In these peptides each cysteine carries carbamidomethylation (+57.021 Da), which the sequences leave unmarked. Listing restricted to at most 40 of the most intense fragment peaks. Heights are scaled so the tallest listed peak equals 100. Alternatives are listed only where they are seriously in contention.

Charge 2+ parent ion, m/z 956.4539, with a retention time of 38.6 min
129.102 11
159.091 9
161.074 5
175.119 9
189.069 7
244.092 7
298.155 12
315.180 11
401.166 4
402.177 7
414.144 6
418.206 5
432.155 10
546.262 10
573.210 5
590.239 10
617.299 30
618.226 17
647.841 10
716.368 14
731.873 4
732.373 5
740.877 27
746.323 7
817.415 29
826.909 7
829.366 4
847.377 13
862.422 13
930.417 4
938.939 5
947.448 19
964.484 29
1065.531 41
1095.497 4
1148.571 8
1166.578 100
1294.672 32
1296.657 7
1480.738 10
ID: GMAGDWKTTFTVAQNER, 99%
Modifications: none
Chemical formula: C82H126N24O27S
Measured neutral mass: 1910.893 Da
Order taken from the database: G1-M2, G4-D5, N15-E16
Peak annotations:
129.102 11 n/a
159.091 9 immonium W
161.074 5 a2
175.119 9 y1
189.069 7 b2
244.092 7 internal NE
298.155 12 n/a
315.180 11 internal WK
401.166 4 n/a
402.177 7 n/a
414.144 6 b5-18
418.206 5 y3
432.155 10 b5
546.262 10 y4
573.210 5 n/a
590.239 10 n/a
617.299 30 y5
618.226 17 n/a
647.841 10 y11^2+
716.368 14 y6
731.873 4 y12-18^2+
732.373 5 y12-17^2+
740.877 27 y12^2+
746.323 7 b7
817.415 29 y7
826.909 7 y14^2+
829.366 4 b8-18
847.377 13 b8
862.422 13 y15^2+
930.417 4 b9-18
938.939 5 n/a
947.448 19 precursor-18^2+
964.484 29 y8
1065.531 41 y9
1095.497 4 b10
1148.571 8 y10-18
1166.578 100 y10
1294.672 32 y11
1296.657 7 n/a
1480.738 10 n/a

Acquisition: Organism of origin: Homo sapiens. The proteins were cleaved with trypsin. Precursor fragmentation: HCD.